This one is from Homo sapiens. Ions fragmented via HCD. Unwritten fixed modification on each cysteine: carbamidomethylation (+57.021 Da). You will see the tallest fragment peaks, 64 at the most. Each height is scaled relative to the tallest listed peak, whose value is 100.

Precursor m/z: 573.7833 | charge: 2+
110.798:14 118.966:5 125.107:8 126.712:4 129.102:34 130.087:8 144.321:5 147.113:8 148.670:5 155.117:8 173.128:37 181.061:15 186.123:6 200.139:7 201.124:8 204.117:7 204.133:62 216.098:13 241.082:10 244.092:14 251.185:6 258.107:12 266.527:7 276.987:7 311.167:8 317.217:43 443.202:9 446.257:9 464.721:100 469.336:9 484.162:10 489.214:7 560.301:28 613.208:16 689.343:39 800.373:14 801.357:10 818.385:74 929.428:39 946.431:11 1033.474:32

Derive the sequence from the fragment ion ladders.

At charge 2+, a precursor m/z of 573.7833 gives a neutral mass of 1145.552 Da.

y series, reading in from the C-terminus, initial value water plus a proton (19.018):
y1 147.113: +128.095 = K
y2 204.133: +57.020 = G
y3 317.217: +113.084 = L/I
y4 446.257: +129.040 = E
y5 560.301: +114.044 = N
y6 689.343: +129.042 = E
y7 818.385: +129.042 = E
y9 1033.474: +215.089 = tentatively N + T, or Q + S, order unknown
Final y -> MH+: 113.09 = L/I

From these steps alone: L{215.089}EENELGK. Any L could be I.

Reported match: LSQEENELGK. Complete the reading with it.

215.089 = SQ (calculated 215.091)
Calculated mass 1145.556 Da; observed 1145.552 Da.

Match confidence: confident, 99%
Ion assignments: y8-H2O++ = 464.721, y7+ = 818.385, y2+ = 204.133, y3+ = 317.217, y6+ = 689.343, a2+ = 173.128, y1-H2O+ = 129.102, y9+ = 1033.474, y5+ = 560.301, internal EN = 244.092, y7-H2O+ = 800.373, internal SQ = 216.098, internal QE = 258.107, y7-NH3+ = 801.357, y4+ = 446.257, y1-NH3+ = 130.087, y1+ = 147.113, b2+ = 201.124, b3-H2O+ = 311.167, y2-H2O+ = 186.123